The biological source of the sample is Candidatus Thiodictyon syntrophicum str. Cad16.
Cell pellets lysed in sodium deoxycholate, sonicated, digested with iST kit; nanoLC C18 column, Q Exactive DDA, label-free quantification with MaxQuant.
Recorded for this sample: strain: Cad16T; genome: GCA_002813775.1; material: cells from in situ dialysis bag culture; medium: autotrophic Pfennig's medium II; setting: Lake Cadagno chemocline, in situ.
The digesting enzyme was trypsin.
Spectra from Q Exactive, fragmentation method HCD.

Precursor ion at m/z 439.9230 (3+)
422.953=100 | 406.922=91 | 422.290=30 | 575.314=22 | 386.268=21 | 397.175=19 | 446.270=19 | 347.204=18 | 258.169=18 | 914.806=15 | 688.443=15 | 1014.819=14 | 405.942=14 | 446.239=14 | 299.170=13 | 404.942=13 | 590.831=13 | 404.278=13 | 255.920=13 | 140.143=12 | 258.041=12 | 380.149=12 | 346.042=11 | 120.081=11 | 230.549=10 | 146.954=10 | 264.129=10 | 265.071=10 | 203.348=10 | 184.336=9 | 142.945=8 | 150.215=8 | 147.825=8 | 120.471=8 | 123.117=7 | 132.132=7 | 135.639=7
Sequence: INALFLAEVATR
Reliability: 90%
Could also be: none in contention
Modified residues: none; Molecular formula: C60H100N16O17; Precursor mass error: +1.5 ppm; Intensity explained: 13%; Bonds covered: 4 of 11; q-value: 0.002; Species: Candidatus Thiodictyon; Residues whose order the peaks leave open: I1-A3, L4-A7, A10-R12
What each peak is: y5 575.31, y4 446.27, y3 347.20, b3 299.17, immonium F 120.08